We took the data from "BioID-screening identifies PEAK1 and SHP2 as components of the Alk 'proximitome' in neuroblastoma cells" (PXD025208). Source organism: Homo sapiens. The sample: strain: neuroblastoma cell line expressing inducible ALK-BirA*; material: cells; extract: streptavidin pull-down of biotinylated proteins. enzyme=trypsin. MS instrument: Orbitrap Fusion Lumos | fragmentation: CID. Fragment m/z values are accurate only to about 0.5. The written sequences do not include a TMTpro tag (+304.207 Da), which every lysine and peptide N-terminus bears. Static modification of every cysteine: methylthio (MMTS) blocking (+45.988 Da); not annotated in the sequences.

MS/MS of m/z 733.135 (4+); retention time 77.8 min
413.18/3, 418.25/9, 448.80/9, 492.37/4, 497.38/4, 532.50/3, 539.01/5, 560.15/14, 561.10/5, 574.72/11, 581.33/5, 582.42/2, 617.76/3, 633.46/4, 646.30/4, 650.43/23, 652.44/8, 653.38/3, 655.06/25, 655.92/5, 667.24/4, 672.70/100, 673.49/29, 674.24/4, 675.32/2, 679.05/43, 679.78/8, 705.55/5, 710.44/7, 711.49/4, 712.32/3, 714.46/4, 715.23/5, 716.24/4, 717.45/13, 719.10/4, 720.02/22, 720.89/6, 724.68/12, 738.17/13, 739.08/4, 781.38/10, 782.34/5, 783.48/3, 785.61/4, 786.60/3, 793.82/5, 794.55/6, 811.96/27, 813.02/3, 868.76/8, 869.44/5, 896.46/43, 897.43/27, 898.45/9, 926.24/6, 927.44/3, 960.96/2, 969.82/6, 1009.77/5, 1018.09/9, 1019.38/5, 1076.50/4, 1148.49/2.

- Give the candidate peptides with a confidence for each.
  IYAEDPSNNFMPVAGPLVHLSTPR (very strong)

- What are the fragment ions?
  y6 = 710.44; y10 = 1076.50; y11^2 = 574.72; y13^2 = 672.70; y14^2 = 738.17; y16^2 = 868.76; y19^3 = 679.05; y20^3 = 717.45; b1 = 418.25; b2 = 581.33; b3 = 652.44; b4 = 781.38; b5 = 896.46; b9^2 = 655.06; y13^3 or b5^2 = 448.80; b2 iso1 = 582.42; b3 iso1 = 653.38; y6 iso1 = 711.49; b4 iso1 = 782.34; b5 iso1 = 897.43

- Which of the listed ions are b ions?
  b1, b2, b3, b4, b5 and b9.

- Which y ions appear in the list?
  y6, y10, y11, y13, y14, y16, y19 and y20.